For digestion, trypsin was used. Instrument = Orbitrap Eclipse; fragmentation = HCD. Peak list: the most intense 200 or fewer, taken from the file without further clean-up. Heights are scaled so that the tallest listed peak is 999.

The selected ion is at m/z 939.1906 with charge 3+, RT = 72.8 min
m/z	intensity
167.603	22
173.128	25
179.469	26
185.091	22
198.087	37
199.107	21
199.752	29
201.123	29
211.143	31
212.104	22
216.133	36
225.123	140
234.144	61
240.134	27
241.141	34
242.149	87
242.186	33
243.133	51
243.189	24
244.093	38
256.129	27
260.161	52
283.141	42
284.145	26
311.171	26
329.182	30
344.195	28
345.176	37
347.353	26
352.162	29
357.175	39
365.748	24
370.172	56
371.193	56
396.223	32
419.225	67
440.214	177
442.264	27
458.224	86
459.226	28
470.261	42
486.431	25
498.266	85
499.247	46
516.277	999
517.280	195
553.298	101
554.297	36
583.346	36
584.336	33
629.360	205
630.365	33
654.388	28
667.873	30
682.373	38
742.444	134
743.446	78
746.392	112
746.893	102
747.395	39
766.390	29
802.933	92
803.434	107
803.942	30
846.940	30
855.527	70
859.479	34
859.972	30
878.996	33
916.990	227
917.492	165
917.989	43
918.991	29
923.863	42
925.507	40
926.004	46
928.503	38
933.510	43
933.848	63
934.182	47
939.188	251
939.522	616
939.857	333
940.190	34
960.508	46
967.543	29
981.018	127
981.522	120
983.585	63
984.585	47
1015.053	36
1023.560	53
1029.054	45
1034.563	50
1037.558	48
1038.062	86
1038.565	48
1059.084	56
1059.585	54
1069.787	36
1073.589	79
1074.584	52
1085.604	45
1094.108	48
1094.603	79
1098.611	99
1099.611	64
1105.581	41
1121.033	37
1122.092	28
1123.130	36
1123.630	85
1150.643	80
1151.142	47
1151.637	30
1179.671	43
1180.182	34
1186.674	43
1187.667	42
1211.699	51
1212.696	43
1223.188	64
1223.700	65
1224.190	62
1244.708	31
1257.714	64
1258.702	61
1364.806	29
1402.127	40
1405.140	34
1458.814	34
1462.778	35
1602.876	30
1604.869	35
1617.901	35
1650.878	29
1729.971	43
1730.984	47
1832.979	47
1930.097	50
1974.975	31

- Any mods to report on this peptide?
  Yes. Modification entry: acetylation on the N-terminus.

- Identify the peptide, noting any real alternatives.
  (ac)-SLQSIKYSRGSLEILDQLLLPGQSK
Conf.: high
Competing matches: none

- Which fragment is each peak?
  234.144 y2 | 419.225 y4 | 516.277 y5 | 629.360 y6 | 742.444 y7 | 855.527 y8 | 983.585 y9 | 1098.611 y10 | 1211.699 y11 | 1059.084 y19^2+ | 1123.130 y20^2+ | 1179.671 y21^2+ | 1223.188 y22^2+ | 243.133 b2 | 371.193 b3 | 458.224 b4 | 553.298 b9^2+ | 746.392 b13^2+ | 1604.869 b14 | 802.933 b14^2+ | 859.479 b15^2+ | 1832.979 b16 | 916.990 b16^2+ | 981.018 b17^2+ | 1037.558 b18^2+ | 1094.108 b19^2+ | 1150.643 b20^2+ | 216.133 y2-H2O | 344.195 y3-H2O | 345.176 y3-NH3 | 498.266 y5-H2O | 499.247 y5-NH3 | 225.123 b2-H2O | 440.214 b4-H2O | 682.373 b6-NH3 | 1029.054 b18-NH3^2+ | 933.510 p-NH3^3+ | 939.188 p^3+ | 173.128 int SI-CO | 201.123 int SI | 211.143 int LP | 242.149 int LQ | 242.186 int IK | 244.093 int DQ | 283.141 int PGQ | 311.171 int LQS-H2O | 329.182 int LQS | 357.175 int LDQ | 370.172 int PGQS | 396.223 int LPGQ | 442.264 int LQSI | 470.261 int ILDQ | 459.226 b4 M+1 | 517.280 y5 M+1 | 630.365 y6 M+1 | 743.446 y7 M+1 | 746.893 b13^2+ M+1 | 747.395 b13^2+ M+2 | 803.434 b14^2+ M+1 | 803.942 b14^2+ M+2 | 917.492 b16^2+ M+1 | 917.989 b16^2+ M+2 | 933.848 p-NH3^3+ M+1 | 934.182 p-NH3^3+ M+2 | 939.522 p^3+ M+1 | 939.857 p^3+ M+2 | 940.190 p^3+ M+3 | 981.522 b17^2+ M+1 | 984.585 y9 M+1 | 1038.062 b18^2+ M+1 | 1038.565 b18^2+ M+2 | 1059.585 y19^2+ M+1 | 1094.603 b19^2+ M+1 | 1099.611 y10 M+1 | 1123.630 y20^2+ M+1 | 1151.142 b20^2+ M+1 | 1151.637 b20^2+ M+2 | 1180.182 y21^2+ M+1 | 1212.696 y11 M+1 | 1223.700 y22^2+ M+1

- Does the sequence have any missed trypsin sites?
  2 skipped, after K6 and R9.